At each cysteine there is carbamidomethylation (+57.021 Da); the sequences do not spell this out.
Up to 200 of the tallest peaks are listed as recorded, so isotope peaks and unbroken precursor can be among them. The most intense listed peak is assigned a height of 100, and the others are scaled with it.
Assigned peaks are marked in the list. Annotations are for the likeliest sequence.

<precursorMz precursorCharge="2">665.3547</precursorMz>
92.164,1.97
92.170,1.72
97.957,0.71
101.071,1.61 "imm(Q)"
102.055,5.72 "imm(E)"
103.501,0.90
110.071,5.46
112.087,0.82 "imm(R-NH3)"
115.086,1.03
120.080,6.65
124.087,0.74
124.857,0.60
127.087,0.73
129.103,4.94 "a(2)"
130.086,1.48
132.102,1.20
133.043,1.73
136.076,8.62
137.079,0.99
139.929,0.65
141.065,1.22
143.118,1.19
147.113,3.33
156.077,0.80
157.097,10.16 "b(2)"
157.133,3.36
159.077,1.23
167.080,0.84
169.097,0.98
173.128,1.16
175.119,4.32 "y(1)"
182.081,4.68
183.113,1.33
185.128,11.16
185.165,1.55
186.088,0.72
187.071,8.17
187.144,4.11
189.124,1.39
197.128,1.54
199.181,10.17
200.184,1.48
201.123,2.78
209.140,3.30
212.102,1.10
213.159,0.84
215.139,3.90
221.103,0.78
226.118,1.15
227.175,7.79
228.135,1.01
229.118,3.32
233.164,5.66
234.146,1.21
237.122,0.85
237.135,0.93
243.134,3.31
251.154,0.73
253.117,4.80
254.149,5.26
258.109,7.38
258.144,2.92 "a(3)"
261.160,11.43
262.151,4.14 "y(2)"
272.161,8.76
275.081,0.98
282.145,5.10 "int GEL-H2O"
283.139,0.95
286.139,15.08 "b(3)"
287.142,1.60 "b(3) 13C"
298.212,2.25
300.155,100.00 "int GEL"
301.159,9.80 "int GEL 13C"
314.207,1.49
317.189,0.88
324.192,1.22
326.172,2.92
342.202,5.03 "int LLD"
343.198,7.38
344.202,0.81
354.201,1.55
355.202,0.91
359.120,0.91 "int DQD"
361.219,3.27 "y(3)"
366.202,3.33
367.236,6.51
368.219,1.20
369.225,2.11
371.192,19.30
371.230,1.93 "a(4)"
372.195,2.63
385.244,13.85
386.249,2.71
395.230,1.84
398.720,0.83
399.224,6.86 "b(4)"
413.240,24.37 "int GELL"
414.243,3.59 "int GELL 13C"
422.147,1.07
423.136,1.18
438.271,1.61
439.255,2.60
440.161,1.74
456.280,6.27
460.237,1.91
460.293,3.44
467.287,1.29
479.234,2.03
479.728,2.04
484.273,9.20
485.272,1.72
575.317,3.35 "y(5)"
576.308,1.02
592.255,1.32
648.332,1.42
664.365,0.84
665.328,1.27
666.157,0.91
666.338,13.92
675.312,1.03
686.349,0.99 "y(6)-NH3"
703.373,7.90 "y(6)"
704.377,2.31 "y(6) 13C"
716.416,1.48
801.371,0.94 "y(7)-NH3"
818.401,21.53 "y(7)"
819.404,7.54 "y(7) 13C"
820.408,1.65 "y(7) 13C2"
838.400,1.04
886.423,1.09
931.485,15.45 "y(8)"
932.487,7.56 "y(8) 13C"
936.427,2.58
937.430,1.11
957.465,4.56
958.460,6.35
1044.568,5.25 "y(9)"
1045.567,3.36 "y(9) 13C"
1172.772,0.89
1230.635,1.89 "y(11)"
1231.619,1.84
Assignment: VGELLDQDVVSR
Reliability: 99%
Modified residues: none
Monoisotopic mass: 1328.6936 Da
Precursor error: +0.9 ppm
Intensity explained: 47%
Organism: Mus musculus
Precursor neutral mass: 1328.695 Da

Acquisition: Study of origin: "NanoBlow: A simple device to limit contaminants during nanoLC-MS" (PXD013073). Taxon: Mus musculus. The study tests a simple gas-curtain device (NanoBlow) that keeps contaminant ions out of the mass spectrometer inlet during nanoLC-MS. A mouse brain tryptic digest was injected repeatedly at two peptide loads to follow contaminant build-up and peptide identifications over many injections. Experimental condition: material: brain tryptic digest; dose: 100 ng peptide injected. The peptides come from proteins digested with trypsin. Acquisition: HCD on Q Exactive.